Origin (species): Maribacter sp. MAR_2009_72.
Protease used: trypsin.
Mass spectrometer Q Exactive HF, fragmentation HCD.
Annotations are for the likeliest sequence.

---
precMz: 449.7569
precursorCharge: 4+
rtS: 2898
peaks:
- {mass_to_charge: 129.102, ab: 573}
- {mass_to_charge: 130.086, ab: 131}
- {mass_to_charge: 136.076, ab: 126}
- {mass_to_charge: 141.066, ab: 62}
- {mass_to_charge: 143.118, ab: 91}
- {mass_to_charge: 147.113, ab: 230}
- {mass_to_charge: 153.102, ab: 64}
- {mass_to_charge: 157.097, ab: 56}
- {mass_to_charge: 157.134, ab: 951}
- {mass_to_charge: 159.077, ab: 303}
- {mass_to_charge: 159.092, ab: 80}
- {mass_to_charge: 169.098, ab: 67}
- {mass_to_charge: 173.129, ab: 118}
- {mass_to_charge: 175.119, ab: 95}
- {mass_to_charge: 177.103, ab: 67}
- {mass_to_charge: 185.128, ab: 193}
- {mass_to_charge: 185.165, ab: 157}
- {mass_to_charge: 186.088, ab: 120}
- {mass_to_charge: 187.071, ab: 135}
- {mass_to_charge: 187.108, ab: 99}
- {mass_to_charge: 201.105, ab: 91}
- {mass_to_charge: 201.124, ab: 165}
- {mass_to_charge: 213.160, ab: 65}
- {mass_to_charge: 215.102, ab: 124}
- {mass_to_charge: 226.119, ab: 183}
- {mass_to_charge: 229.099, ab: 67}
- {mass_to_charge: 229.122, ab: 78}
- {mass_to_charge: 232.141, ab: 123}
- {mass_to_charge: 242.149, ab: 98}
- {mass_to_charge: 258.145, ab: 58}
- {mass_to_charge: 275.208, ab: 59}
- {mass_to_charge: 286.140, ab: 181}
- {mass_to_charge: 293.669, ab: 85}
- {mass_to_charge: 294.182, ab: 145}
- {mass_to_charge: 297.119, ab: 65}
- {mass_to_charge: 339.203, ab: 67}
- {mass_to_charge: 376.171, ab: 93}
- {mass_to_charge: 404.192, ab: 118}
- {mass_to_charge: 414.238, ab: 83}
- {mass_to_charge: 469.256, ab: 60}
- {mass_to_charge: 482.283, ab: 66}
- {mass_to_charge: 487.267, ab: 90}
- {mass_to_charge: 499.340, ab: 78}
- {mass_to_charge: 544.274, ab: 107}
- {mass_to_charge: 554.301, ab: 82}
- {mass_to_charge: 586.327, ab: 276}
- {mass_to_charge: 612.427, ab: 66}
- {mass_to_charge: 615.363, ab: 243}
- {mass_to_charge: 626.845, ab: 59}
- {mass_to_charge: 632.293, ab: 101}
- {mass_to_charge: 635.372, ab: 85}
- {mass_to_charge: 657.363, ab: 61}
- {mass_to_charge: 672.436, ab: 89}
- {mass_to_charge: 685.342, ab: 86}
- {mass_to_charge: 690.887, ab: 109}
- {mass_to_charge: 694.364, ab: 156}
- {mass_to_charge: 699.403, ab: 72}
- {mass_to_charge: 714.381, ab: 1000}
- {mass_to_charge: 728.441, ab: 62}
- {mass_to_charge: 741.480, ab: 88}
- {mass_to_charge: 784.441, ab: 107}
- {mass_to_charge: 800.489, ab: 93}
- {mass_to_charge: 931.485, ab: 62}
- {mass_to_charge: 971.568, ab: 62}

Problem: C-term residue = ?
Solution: K, lysine.

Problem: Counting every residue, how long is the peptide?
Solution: 16 residues.

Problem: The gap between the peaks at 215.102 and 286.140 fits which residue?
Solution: It works out to 71.038, which fits alanine (A) (residue mass 71.037).

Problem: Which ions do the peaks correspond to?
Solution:
y1-H2O: 129.102
y5: 615.363
y1: 147.113
b3: 286.140
y1-NH3: 130.086
b2: 215.102
y12-NH3^2: 690.887
a2: 187.108
y11^2: 635.372
Imm-W: 159.092
y12^2: 699.403
y6: 728.441
y8: 971.568
PGWK internal: 469.256
y2: 275.208
a3: 258.145

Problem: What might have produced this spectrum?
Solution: VDALQGQIDKLPGWKK - very high, 99%